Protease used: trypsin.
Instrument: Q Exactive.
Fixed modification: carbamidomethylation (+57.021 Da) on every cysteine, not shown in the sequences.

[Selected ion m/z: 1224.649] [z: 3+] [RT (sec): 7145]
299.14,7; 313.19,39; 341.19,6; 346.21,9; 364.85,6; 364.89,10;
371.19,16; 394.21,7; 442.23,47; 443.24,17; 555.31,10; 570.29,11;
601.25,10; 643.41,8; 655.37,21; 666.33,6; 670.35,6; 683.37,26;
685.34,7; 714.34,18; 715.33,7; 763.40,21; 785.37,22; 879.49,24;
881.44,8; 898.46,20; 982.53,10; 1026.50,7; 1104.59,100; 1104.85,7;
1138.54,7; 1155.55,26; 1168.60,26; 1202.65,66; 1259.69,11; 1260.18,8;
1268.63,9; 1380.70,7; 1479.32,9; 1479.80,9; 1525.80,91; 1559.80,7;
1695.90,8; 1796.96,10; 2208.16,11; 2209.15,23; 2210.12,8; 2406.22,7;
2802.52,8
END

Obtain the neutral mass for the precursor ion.
3670.925 Da, found by subtracting 1.00728 from the m/z and multiplying the difference by 3.

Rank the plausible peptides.
NVVEIDDLQEIPVPGGSITGLPFLGEHSDLAIQAK (99%)

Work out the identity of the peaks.
346.21 y3 +QAK; 643.41 y6 +LAI; 982.53 y9 +HSD; 1168.60 y11 +GE; 1525.80 y14 +PFL; 763.40 y14 2+; 1695.90 y16 +GL; 1796.96 y17 +T; 2208.16 y22; 1104.59 y22 2+; 1202.65 y24 2+ +PV; 313.19 b3 +NVV; 442.23 b4 +E; 555.31 b5 +I; 670.35 b6 +D; 785.37 b7 +D; 898.46 b8 +L; 1026.50 b9 +Q; 1155.55 b10 +E; 1268.63 b11 +I; 881.44 b8-NH3; 1138.54 b10-NH3; 299.14 internal PGGS; 371.19 internal LQE; 2209.15 y22 isotope

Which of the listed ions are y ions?
y3, y6, y9, y11, y14, y16, y17, y22 and y24.